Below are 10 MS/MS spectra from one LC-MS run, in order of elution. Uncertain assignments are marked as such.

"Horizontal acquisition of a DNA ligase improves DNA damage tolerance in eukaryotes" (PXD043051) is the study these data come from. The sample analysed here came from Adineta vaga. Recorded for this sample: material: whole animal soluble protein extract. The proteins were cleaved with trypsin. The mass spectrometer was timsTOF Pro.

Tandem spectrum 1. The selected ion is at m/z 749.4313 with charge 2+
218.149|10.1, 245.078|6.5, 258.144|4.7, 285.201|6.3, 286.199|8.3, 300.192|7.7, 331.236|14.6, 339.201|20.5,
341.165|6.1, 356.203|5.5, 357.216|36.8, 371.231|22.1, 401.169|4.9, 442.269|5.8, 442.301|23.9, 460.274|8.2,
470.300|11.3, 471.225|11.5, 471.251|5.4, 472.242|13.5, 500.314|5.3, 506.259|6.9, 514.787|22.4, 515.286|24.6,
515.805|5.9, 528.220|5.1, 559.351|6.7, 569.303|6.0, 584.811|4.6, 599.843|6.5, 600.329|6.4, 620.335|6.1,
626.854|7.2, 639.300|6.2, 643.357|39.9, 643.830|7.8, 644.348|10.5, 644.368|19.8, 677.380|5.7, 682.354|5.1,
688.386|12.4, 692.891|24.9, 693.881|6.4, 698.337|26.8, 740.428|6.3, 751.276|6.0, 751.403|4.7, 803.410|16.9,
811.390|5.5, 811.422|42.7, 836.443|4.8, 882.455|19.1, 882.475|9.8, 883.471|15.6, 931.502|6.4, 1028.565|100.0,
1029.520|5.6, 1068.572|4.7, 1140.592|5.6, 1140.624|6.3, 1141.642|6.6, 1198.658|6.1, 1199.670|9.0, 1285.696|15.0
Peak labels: -
Suggested sequence: unassigned

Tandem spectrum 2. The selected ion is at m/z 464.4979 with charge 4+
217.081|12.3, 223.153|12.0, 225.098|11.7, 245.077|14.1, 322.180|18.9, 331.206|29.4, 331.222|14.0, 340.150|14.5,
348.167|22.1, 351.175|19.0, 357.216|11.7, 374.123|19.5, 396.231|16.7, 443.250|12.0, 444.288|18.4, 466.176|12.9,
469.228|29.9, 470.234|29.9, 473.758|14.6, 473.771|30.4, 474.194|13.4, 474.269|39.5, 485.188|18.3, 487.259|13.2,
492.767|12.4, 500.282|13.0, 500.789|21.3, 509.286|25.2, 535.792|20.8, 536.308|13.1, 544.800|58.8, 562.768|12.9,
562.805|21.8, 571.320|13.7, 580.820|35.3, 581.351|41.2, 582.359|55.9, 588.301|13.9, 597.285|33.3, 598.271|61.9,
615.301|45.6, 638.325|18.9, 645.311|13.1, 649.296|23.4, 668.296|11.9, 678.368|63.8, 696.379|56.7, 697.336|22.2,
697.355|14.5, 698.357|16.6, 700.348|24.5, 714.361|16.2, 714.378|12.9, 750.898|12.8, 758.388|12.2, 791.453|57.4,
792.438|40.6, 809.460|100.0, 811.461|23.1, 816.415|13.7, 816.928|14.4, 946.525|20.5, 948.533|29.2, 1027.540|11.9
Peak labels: -
Suggested sequence: no confident match

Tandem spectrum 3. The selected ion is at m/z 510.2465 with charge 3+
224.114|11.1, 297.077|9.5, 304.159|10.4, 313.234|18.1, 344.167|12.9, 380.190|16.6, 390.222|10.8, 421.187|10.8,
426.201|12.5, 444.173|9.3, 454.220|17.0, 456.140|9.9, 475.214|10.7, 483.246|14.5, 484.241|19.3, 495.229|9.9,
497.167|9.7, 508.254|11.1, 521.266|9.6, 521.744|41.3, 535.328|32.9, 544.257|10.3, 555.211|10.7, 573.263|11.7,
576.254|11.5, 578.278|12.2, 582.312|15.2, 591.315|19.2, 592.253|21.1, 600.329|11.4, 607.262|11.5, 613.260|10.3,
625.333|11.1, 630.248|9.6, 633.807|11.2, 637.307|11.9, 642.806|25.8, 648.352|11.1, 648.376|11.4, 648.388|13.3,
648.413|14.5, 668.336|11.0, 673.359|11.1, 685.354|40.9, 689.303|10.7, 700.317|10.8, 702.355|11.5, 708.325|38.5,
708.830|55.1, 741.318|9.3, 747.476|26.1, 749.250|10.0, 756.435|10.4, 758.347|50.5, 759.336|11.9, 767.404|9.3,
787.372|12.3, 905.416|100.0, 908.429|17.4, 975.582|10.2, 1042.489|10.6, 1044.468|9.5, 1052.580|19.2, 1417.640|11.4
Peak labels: -
Suggested sequence: unknown

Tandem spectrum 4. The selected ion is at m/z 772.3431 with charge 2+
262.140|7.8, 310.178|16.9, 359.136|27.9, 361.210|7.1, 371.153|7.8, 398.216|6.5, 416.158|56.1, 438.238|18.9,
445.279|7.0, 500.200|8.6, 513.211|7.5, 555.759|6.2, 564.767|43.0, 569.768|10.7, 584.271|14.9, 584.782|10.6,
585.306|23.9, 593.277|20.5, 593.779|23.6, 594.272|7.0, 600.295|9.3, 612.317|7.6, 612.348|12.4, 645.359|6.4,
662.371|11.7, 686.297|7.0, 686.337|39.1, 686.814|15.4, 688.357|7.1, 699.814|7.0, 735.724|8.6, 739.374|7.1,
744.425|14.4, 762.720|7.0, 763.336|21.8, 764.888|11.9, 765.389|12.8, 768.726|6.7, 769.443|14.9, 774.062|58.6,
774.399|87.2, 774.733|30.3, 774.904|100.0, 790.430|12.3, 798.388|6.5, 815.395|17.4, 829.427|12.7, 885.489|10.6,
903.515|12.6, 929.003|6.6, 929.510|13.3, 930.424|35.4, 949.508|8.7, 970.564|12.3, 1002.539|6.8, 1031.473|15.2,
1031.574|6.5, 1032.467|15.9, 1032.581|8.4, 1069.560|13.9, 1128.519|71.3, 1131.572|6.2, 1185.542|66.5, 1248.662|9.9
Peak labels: -
Suggested sequence: no reliable match

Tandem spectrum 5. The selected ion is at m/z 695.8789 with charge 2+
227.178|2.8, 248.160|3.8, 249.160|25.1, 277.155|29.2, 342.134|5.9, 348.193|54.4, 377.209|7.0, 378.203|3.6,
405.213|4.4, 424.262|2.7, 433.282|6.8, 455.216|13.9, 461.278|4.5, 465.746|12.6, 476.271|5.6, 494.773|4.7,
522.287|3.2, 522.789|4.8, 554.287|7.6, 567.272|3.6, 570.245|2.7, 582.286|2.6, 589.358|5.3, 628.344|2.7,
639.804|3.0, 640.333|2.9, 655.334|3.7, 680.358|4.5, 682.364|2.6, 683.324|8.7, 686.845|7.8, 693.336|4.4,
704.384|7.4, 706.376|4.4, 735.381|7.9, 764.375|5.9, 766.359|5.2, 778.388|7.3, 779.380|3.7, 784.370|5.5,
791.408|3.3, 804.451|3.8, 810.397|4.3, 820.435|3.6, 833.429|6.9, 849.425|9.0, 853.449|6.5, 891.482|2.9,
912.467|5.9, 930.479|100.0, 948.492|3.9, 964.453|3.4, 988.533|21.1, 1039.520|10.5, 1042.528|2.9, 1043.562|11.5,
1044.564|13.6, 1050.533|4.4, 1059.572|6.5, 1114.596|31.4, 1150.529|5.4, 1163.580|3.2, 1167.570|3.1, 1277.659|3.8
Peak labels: -
Suggested sequence: unassigned

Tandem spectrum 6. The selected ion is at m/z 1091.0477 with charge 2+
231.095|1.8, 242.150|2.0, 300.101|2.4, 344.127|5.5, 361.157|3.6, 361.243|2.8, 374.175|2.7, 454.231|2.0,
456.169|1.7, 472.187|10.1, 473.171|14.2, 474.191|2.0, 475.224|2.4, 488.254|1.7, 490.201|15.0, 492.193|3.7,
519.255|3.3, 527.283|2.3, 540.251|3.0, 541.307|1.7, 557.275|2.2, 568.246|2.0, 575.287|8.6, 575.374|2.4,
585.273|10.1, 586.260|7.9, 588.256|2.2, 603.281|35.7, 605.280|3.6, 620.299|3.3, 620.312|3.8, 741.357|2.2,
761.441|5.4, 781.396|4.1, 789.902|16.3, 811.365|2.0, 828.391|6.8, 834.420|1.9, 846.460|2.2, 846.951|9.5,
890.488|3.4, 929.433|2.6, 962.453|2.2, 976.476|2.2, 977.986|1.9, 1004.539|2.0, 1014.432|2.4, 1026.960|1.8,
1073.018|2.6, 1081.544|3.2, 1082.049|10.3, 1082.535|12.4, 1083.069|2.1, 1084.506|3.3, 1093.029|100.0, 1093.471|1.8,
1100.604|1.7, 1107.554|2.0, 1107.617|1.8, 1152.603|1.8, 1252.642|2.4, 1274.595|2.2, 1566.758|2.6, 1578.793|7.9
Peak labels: -
Suggested sequence: no reliable match

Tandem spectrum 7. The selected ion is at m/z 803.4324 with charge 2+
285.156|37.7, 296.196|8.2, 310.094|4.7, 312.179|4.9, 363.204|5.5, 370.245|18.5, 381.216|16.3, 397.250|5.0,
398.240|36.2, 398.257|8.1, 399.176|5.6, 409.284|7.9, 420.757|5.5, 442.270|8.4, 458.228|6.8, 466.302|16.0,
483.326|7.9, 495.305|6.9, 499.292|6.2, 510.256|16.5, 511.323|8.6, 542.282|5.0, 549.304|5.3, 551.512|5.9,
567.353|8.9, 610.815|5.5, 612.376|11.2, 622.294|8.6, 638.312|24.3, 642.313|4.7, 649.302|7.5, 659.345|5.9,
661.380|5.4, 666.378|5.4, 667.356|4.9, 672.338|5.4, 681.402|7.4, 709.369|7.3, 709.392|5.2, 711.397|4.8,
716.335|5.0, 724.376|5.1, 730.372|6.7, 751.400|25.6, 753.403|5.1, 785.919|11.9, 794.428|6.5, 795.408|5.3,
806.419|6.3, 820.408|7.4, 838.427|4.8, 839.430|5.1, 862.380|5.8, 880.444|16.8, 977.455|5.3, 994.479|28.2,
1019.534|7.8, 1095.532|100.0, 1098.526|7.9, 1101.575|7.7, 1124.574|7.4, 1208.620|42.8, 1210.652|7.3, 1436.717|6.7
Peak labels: -
Suggested sequence: no reliable match

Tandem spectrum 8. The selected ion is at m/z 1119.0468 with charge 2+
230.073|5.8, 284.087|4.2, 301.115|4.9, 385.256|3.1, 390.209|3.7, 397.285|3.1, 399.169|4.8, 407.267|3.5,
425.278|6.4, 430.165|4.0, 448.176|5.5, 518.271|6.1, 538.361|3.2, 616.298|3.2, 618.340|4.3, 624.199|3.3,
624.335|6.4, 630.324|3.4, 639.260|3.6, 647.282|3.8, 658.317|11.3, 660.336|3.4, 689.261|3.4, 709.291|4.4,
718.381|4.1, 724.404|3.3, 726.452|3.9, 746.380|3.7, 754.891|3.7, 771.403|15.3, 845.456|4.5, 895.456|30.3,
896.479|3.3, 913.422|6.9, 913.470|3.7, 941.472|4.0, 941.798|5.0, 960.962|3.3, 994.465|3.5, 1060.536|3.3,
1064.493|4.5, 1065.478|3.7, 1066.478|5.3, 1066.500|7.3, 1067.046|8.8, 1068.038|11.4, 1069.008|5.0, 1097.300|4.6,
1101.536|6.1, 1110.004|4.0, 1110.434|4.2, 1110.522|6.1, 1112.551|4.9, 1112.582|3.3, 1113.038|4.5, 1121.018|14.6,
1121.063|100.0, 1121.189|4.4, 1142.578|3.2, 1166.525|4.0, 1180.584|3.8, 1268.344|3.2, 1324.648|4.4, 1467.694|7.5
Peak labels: -
Suggested sequence: no peptide assigned

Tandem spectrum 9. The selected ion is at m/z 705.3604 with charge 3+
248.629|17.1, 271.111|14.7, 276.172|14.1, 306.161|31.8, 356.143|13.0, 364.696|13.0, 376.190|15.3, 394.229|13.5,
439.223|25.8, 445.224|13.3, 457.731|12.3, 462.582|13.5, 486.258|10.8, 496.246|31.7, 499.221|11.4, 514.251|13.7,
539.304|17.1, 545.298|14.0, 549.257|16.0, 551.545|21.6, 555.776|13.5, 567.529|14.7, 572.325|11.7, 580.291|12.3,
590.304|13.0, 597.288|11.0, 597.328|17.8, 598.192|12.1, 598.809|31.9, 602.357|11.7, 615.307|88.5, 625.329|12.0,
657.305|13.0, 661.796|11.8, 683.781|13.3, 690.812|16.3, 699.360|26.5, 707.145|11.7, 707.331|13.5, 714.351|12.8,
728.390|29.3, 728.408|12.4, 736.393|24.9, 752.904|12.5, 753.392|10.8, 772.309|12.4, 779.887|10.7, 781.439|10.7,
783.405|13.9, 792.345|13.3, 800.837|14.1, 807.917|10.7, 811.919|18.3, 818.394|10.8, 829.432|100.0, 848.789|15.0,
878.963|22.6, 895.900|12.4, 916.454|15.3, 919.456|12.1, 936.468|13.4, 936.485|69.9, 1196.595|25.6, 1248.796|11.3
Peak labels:
514.251 → y3
615.307 → y4
728.390 → y5
364.696 → y5++
1196.595 → y9
598.809 → y9++
736.393 → y11++
829.432 → y12++
878.963 → y13++
936.468 → y14++
496.246 → y3-H2O
597.288 → y4-H2O
590.304 → y9-NH3++
439.223 → b4-H2O
699.360 → prec-H2O+++
356.143 → PEE internal
Suggested sequence: EIDVWFKPEEILTW(+15.99)HR
Posterior probability: 0.40
Close rivals: EIDVWFKPEEILTWH(+15.99)R [0.35]; anything else [0.25]
Positional isomers that this scan does not fully resolve.

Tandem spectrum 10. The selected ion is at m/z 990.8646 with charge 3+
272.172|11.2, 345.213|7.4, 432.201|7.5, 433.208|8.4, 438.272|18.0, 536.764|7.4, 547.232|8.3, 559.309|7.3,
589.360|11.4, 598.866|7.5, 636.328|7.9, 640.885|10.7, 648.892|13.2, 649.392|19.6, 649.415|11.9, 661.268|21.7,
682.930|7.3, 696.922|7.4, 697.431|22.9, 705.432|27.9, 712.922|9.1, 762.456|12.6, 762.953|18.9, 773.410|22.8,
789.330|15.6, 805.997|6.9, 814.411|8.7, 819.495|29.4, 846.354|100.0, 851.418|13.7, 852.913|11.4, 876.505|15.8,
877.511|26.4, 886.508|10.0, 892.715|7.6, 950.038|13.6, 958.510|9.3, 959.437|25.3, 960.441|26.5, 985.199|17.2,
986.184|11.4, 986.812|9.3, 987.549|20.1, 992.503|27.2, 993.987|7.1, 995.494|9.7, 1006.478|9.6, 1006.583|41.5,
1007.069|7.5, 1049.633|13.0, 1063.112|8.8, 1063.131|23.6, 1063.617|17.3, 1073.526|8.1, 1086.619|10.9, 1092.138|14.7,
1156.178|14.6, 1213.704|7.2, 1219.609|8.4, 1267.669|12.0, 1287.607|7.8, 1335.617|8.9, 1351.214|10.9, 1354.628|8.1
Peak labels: -
Suggested sequence: no reliable match